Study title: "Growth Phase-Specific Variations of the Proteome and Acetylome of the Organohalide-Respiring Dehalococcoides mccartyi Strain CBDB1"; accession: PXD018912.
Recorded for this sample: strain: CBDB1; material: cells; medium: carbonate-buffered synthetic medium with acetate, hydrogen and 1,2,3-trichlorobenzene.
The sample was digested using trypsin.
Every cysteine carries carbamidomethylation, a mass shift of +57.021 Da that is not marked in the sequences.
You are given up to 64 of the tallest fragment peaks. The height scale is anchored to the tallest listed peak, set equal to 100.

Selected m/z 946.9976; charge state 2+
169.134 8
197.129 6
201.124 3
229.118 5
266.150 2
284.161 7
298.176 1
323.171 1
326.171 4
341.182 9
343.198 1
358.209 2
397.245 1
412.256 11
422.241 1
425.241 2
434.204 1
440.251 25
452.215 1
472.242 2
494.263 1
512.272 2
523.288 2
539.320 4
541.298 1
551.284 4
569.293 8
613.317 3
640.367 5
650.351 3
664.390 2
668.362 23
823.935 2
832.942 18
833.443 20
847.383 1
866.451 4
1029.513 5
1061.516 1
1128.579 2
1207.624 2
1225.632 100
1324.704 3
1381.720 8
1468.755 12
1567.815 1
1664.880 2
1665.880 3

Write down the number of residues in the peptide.
18 amino acid residues.

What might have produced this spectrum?
VEPVSGVPVYSDTTTTLK
Chance of being right: 99%

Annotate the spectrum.
internal PV-CO: 169.134
internal PV: 197.129
a2: 201.124
b2: 229.118
internal PVS-H2O: 266.150
internal PVS: 284.161
a3: 298.176
b3: 326.171
internal PVSG: 341.182
internal VSGV: 343.198
a4: 397.245
b4: 425.241
internal PVSGV: 440.251
b5-H2O: 494.263
b5: 512.272
a6: 541.298
b6-H2O: 551.284
b6: 569.293
y11²⁺: 613.317
a7: 640.367
b7-H2O: 650.351
y6: 664.390
b7: 668.362
y16-H2O²⁺: 823.935
y16²⁺: 832.942
y16²⁺+i: 833.443
y8: 866.451
y9: 1029.513
y10: 1128.579
y11-H2O: 1207.624
y11: 1225.632
y12: 1324.704
y13: 1381.720
y14: 1468.755
y15: 1567.815
y16: 1664.880
y16+i: 1665.880

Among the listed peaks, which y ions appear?
y6, y8, y9, y10, y11, y12, y13, y14, y15 and y16.